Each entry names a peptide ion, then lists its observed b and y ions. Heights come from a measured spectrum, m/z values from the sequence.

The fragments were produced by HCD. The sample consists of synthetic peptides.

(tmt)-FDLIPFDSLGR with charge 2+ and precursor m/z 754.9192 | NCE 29
377.239 14 (b1+), 432.257 100 (y4+)
492.266 57 (b2+), 605.350 29 (b3+)
718.434 86 (b4+), 791.405 57 (y7+)
1017.573 43 (y9+), 1077.582 57 (b7+)
1132.600 14 (y10+)

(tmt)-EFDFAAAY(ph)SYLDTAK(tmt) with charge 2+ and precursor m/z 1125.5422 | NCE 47
359.213 44 (b1+), 376.276 24 (y1+)
447.313 10 (y2+), 506.281 14 (b2+)
548.361 15 (y3+), 621.308 100 (b3+)
663.387 5 (y4+), 768.377 25 (b4+)
776.472 2 (y5+), 839.414 22 (b5+)
910.451 14 (b6+), 981.488 4 (b7+)

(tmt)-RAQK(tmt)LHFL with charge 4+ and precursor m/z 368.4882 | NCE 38
132.102 26 (y1+), 193.639 11 (b1++)
229.158 5 (b2++), 279.170 18 (y2+)
293.187 14 (b3++), 314.880 76 (b4+++)
352.574 80 (b5+++), 386.271 9 (b1+)
398.261 96 (b6+++), 457.308 32 (b2+)
471.816 71 (b4++), 528.358 100 (b5++)
585.367 16 (b3+), 596.888 9 (b6++)

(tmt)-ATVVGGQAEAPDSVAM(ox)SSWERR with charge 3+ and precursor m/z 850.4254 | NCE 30
175.119 22 (y1+), 301.207 22 (b1+)
331.220 33 (y2+), 402.255 11 (b2+)
501.323 22 (b3+), 600.392 33 (b4+)
612.793 100 (y10++), 657.413 11 (b5+)
754.352 44 (y13++), 842.493 11 (b7+)
913.530 11 (b8+), 975.442 22 (y18++)
1042.573 56 (b9+), 1113.610 44 (b10+)
1125.034 11 (y21++), 1188.079 11 (b21++)
1325.690 44 (b12+)

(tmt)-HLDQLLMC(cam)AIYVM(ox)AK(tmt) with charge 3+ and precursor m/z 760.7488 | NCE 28
297.678 12 (y3++), 347.212 15 (y4++)
362.203 16 (b4++), 376.276 40 (y1+)
418.745 50 (b5++), 428.744 16 (y5++)
447.313 45 (y2+), 475.287 66 (b6++)
480.313 1 (b2+), 485.286 5 (y6++)
540.807 35 (b7++), 594.348 75 (y3+)
595.340 23 (b3+), 600.820 4 (y8++)
620.823 51 (b8++), 656.341 100 (b9++)
693.417 57 (y4+), 712.883 42 (b10++)
723.399 9 (b4+), 794.415 16 (b11++)
836.483 14 (b5+), 843.949 3 (b12++)
856.480 60 (y5+), 949.567 20 (b6+)
969.564 11 (y6+), 1040.601 6 (y7+)
1080.607 12 (b7+), 1200.632 5 (y8+)
1240.638 3 (b8+), 1311.675 9 (b9+)
1331.672 3 (y9+), 1424.759 6 (b10+)

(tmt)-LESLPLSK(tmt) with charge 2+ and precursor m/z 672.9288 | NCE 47
343.254 93 (b1+), 376.276 7 (y1+)
463.308 11 (y2+), 472.297 100 (b2+)
559.329 46 (b3+), 576.392 42 (y3+)
673.445 16 (y4+), 769.466 11 (b5+)
786.529 25 (y5+), 873.561 13 (y6+)
1002.603 5 (y7+)

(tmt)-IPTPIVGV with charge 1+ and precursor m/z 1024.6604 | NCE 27
274.176 4 (y3+), 343.254 95 (b1+)
440.307 4 (b2+), 484.313 45 (y5+)
541.355 51 (b3+), 585.361 3 (y6+)
682.413 100 (y7+), 751.492 33 (b5+)
850.560 40 (b6+), 907.581 8 (b7+)

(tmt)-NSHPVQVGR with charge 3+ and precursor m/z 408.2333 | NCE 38
175.119 39 (y1+), 232.140 15 (y2+)
284.656 18 (b3++), 328.198 8 (y6++)
331.209 22 (y3+), 344.213 39 (b1+)
431.245 100 (b2+), 459.267 83 (y4+)
558.336 70 (y5+), 568.304 71 (b3+)
655.389 65 (y6+)

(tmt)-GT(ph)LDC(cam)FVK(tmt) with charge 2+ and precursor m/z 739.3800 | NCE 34
287.192 31 (b1+), 376.276 100 (y1+)
468.206 23 (b2+), 475.344 29 (y2+)
581.290 4 (b3+), 622.413 21 (y3+)
696.317 27 (b4+), 782.443 70 (y4+)
856.347 3 (b5+), 897.470 27 (y5+)
1003.416 5 (b6+), 1010.554 45 (y6+)
1102.484 5 (b7+)

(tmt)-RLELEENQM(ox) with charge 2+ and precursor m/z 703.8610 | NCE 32
166.053 28 (y1+), 294.112 7 (y2+)
371.245 4 (b4++), 386.271 6 (b1+)
408.155 3 (y3+), 435.766 27 (b5++)
500.287 38 (b6++), 557.309 62 (b7++)
621.338 100 (b8++), 628.398 20 (b3+)
741.482 7 (b4+), 870.525 30 (b5+)
999.567 38 (b6+), 1113.610 60 (b7+)
1241.669 15 (b8+)

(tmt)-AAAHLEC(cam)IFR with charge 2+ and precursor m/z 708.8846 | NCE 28
175.119 86 (y1+), 301.207 87 (b1+)
322.187 16 (y2+), 372.244 82 (b2+)
411.737 22 (b6++), 435.271 14 (y3+)
443.282 91 (b3+), 491.753 100 (b7++)
548.295 67 (b8++), 558.785 12 (y9++)
580.340 58 (b4+), 595.302 90 (y4+)
621.829 35 (b9++), 693.424 43 (b5+)
724.345 32 (y5+), 822.467 76 (b6+)
837.429 36 (y6+), 974.488 73 (y7+)
982.498 14 (b7+), 1045.525 52 (y8+)
1095.582 25 (b8+), 1116.562 73 (y9+)
1242.650 47 (b9+)

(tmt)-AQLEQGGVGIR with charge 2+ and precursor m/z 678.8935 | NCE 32
175.119 99 (y1+), 288.203 4 (y2+)
301.207 83 (b1+), 345.224 15 (y3+)
429.266 78 (b2+), 444.293 5 (y4+)
501.314 9 (y5+), 542.350 48 (b3+)
558.336 33 (y6+), 671.393 100 (b4+)
686.394 89 (y7+), 799.451 44 (b5+)
815.437 55 (y8+), 856.473 23 (b6+)
913.494 70 (b7+), 928.521 64 (y9+)
1012.562 60 (b8+), 1056.580 89 (y10+)
1069.584 82 (b9+), 1182.668 55 (b10+)